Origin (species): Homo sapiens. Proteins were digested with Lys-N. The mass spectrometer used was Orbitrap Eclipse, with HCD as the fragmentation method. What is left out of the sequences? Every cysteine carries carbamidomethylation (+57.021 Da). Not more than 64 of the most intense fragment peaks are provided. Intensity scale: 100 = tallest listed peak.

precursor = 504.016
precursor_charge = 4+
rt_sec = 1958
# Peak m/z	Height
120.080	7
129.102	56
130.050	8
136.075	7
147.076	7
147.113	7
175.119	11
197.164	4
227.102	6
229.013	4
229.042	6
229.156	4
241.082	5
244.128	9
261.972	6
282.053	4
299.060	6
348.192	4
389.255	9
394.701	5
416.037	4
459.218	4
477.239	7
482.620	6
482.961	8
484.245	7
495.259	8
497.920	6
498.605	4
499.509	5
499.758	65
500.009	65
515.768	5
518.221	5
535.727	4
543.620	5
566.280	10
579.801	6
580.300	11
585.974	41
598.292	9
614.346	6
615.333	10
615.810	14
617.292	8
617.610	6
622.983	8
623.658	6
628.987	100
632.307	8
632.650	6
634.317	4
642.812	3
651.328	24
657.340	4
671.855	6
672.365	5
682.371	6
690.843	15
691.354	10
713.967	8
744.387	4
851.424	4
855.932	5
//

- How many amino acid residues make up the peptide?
  16 residues long.

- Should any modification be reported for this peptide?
  No, there is none to report.

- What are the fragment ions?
  175.12 -> y1 +R; 632.31 -> y5; 394.70 -> y6++ +R; 459.22 -> y7++ +E; 515.77 -> y8++ +L; 579.80 -> y9++ +Q; 671.86 -> y11++ +LA; 585.97 -> y14+++ +QER; 628.99 -> y15+++ +E; 682.37 -> b11-H2O++; 499.51 -> prec-H2O++++; 499.76 -> prec-NH3++++; 500.01 -> prec-NH3++++ isotope

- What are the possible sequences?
  #1 KEQERLAQLERAEQER (confidence 99%)

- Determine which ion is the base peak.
  mz=628.987; ion=y15+++; description=the last 15 residues (EQERLAQLERAEQER), charge 3+